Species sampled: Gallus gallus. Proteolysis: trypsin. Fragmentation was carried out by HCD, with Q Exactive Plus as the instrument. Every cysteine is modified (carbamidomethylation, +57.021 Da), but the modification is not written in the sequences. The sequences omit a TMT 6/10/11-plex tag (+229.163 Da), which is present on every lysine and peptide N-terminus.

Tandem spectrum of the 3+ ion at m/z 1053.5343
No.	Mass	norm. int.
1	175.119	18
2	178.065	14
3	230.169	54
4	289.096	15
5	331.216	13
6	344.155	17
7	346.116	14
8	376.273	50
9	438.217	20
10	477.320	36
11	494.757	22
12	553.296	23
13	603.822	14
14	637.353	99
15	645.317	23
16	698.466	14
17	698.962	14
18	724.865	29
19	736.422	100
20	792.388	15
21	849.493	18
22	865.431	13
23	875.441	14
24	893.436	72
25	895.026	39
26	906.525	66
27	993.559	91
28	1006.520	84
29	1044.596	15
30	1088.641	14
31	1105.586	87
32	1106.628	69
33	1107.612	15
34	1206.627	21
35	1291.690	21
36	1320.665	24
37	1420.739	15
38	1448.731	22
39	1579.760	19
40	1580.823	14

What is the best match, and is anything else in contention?
TGPCFTLVTNQMCQGQLSGIVCTK - near certain

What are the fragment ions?
intact tag 230.169; int. CQ 289.096; b1 331.216; int. TNQ 344.155; int. CQG 346.116; y1 376.273; y2 477.320; y3 637.353; b4 645.317; y4 736.422; b5 792.388; y5 849.493; b6-H2O 875.441; b6 893.436; y6 906.525; y7 993.559; b7 1006.520; y8-H2O 1088.641; b8 1105.586; y8 1106.628; b9 1206.627; b10 1320.665; a11 1420.739; b11 1448.731; b12 1579.760